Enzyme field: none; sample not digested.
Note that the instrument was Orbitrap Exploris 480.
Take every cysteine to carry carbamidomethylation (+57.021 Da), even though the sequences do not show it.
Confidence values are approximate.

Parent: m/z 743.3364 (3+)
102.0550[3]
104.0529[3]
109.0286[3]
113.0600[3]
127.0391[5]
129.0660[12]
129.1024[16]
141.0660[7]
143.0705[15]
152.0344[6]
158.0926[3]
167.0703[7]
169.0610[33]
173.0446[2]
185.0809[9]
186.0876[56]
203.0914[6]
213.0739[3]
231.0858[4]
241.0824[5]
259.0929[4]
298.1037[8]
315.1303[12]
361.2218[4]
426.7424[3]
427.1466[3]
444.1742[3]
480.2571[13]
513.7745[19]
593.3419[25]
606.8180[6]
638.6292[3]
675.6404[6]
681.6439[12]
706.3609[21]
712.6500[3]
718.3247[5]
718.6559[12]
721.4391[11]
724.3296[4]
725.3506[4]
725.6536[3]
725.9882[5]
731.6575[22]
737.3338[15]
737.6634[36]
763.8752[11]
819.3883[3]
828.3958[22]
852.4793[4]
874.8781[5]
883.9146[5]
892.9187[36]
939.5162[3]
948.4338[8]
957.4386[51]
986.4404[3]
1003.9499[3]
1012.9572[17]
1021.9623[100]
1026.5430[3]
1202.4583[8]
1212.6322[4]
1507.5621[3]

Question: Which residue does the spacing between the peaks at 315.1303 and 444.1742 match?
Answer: The peaks are 129.0439 apart, matching glutamate (E) with residue mass 129.0426.

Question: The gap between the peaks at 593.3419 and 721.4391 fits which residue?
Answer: The peaks are 128.0972 apart, matching lysine (K) with residue mass 128.0950.

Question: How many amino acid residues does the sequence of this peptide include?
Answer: A total of 19 residues.

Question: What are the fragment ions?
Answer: imm. E = 102.06, imm. M = 104.05, a2 = 158.09, b2-NH3 = 169.06, b2 = 186.09, EE-H2O internal = 241.08, EE internal = 259.09, b3-NH3 = 298.10, b3 = 315.13, y6++ = 361.22, y7++ = 426.74, b4-NH3 = 427.15, b4 = 444.17, y4 = 480.26, y9++ = 513.77, y5 = 593.34, y16+++ = 638.63, y17+++ = 681.64, y12++ = 706.36, y6 = 721.44, y18+++ = 724.33, precursor-H2O+++ = 737.33, precursor-NH3+++ = 737.66, y13++ = 763.88, y14-H2O++ = 819.39, y14++ = 828.40, y7 = 852.48, b15++ = 874.88, y15-H2O++ = 883.91, y15++ = 892.92, y8 = 939.52, y16-H2O++ = 948.43, y16++ = 957.44, y17-H2O++ = 1012.96, y17++ = 1021.96, y9 = 1026.54, b10 = 1202.46, b13 = 1507.56

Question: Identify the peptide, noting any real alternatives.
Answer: GQEEEEDNRDSSMKLSFRA
Estimated probability: 0.99